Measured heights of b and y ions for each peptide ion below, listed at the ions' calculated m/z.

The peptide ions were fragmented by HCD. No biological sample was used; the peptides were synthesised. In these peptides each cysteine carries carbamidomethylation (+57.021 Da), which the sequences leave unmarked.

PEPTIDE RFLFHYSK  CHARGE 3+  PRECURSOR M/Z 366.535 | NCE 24
147.113|17 = y1
199.108|1 = y3++
234.145|23 = y2
267.637|33 = y4++
304.177|23 = b2
341.171|6 = y5++
351.198|51 = b5++
397.208|53 = y3
417.261|61 = b3
432.729|17 = b6++
471.248|1 = y7++
476.245|22 = b7++
534.267|28 = y4
564.329|100 = b4
681.336|6 = y5
701.388|26 = b5
794.420|2 = y6
941.488|1 = y7

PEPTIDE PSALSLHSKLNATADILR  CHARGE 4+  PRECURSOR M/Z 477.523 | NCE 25
175.119|8 = y1
185.092|10 = b2
256.129|4 = b3
258.661|2 = y4++
288.203|18 = y2
294.179|8 = y5++
344.703|12 = y6++
353.698|14 = b7++
369.213|6 = b4
380.222|1 = y7++
383.552|3 = b11+++
397.214|1 = b8++
401.235|10 = y11+++
401.287|32 = y3
407.231|9 = b12+++
440.914|40 = b13+++
446.921|23 = y12+++
456.245|9 = b5
461.261|2 = b9++
464.593|16 = b14+++
484.616|3 = y13+++
493.785|1 = y9++
502.935|29 = b15+++
513.626|5 = y14+++
516.314|78 = y4
517.803|5 = b10++
540.630|1 = b16+++
551.321|11 = y15+++
557.833|2 = y10++
569.329|10 = b6
575.000|28 = y16+++
587.351|100 = y5
601.349|28 = y11++
604.011|85 = y17+++
610.343|16 = b12++
660.867|9 = b13++
669.878|18 = y12++
688.399|26 = y6
696.386|2 = b14++
706.388|3 = b7
726.420|3 = y13++
753.899|8 = b15++
759.436|6 = y7
769.936|6 = y14++
810.441|2 = b16++
826.478|2 = y15++
873.479|2 = y8
986.563|2 = y9

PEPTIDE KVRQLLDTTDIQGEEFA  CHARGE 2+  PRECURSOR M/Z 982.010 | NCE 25
237.123|10 = y2
366.166|5 = y3
384.272|5 = b3
512.330|2 = b4
552.230|4 = y5
585.828|8 = b10++
625.414|5 = b5
642.370|4 = b11++
680.289|16 = y6
706.399|25 = b12++
734.910|8 = b13++
738.498|12 = b6
793.373|10 = y7
799.431|47 = b14++
853.525|27 = b7
863.952|100 = b15++
937.486|82 = b16++
954.573|4 = b8
1055.621|5 = b9
1110.495|6 = y10
1170.648|21 = b10
1283.732|13 = b11
1411.790|8 = b12

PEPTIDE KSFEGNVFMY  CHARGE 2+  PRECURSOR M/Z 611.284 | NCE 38
182.081|100 = y1
216.134|3 = b2
313.122|35 = y2
332.158|3 = b6++
363.203|6 = b3
381.693|1 = b7++
455.227|2 = b8++
492.245|12 = b4
549.267|10 = b5
559.258|1 = y4
663.310|54 = b6
673.301|1 = y5
730.323|1 = y6
762.378|92 = b7
909.446|34 = b8
1040.487|4 = b9

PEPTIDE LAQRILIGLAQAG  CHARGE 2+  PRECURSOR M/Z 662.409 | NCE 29
147.076|11 = y2
185.128|9 = b2
275.135|29 = y3
313.187|10 = b3
346.172|17 = y4
348.232|2 = b6++
404.774|4 = b7++
433.285|47 = b8++
459.256|2 = y5
469.288|17 = b4
489.827|49 = b9++
516.278|10 = y6
525.345|33 = b10++
582.372|13 = b5
589.374|12 = b11++
624.893|35 = b12++
629.362|9 = y7
695.456|52 = b6
742.446|1 = y8
808.540|100 = b7
865.562|71 = b8
978.646|91 = b9
1011.631|2 = y10
1049.683|97 = b10
1139.690|3 = y11
1177.742|13 = b11